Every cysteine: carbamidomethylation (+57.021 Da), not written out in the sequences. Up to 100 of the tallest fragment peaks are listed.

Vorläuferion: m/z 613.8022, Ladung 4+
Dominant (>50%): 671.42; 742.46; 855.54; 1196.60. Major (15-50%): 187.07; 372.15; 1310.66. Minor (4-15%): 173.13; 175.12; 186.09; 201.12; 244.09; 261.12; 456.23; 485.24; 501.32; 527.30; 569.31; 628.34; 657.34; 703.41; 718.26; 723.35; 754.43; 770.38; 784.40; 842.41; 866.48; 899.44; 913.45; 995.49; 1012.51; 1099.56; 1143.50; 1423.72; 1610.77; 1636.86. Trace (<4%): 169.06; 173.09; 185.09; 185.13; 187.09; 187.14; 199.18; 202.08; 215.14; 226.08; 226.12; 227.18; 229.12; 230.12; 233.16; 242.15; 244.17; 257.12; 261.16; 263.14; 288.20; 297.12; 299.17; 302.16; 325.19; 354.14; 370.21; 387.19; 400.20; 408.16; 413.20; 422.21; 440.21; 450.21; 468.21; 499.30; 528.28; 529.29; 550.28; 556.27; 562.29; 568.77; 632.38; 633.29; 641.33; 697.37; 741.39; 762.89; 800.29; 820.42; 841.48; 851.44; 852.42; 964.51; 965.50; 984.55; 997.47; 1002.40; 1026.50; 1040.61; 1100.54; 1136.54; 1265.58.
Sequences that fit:
#1 RIEGAEWGEDLPSVESQLGSHR (prob. 99%)
Modified residues: none; Monoisotopic mass: 2451.1779 Da; Backbone bonds with an ion: 13 of 21; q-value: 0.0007; Neutral mass: 2451.180 Da
Marked peaks: 175.12: y1 | 456.23: y4 | 569.31: y5 | 697.37: y6 | 784.40: y7 | 913.45: y8 | 1012.51: y9 | 1099.56: y10 | 550.28: y10^2 | 1196.60: y11 | 1610.77: y15 | 527.30: b5 | 842.41: b7 | 899.44: b8 | 1143.50: b10 | 770.38: b14^2 | 995.49: y9-NH3 | 413.20: b7-NH3^2 | 499.30: a5 | 299.17: internal QLG

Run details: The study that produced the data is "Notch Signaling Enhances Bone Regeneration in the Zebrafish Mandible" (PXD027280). Species of origin: Danio rerio. The peptides come from proteins digested with trypsin. What were the spectra measured on? Q Exactive HF. Note that fragments of known charge are reported as if singly charged.